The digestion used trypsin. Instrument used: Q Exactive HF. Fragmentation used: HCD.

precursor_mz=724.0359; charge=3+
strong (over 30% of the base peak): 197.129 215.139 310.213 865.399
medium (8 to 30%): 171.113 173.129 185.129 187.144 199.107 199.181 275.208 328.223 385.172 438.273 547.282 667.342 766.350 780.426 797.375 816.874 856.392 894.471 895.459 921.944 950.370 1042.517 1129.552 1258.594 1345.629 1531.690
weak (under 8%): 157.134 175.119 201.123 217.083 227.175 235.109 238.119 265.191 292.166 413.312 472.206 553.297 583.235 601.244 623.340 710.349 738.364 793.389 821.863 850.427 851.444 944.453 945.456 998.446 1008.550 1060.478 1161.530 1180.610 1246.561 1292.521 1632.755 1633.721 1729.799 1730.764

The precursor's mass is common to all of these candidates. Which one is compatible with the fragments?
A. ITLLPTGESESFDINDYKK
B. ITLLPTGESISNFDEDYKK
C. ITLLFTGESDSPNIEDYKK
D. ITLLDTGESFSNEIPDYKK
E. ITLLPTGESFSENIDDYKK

Selected: A, ITLLPTGESESFDINDYKK. b and y ions that find a matching peak: 18 for A, 16 for B, 9 for C, 9 for D and 15 for E.

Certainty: 99%
Peak labels: internal PT-CO (171.113); a2 (187.144); b2-H2O (197.129); internal PT (199.107); internal LL-CO (199.181); b2 (215.139); internal ES (217.083); internal LL (227.175); internal SF (235.109); y2 (275.208); internal YK (292.166); b3-H2O (310.213); b3 (328.223); internal PTGE (385.172); y3 (438.273); internal PTGES (472.206); y4 (553.297); internal PTGESE (601.244); y5 (667.342); y13 2+ (766.350); y6 (780.426); y14 2+ (816.874); y15-H2O 2+ (856.392); y15 2+ (865.399); y7 (895.459); y16 2+ (921.944); y8 (1042.517); y9 (1129.552); y10 (1258.594); y11 (1345.629); y13 (1531.690); y15 (1729.799)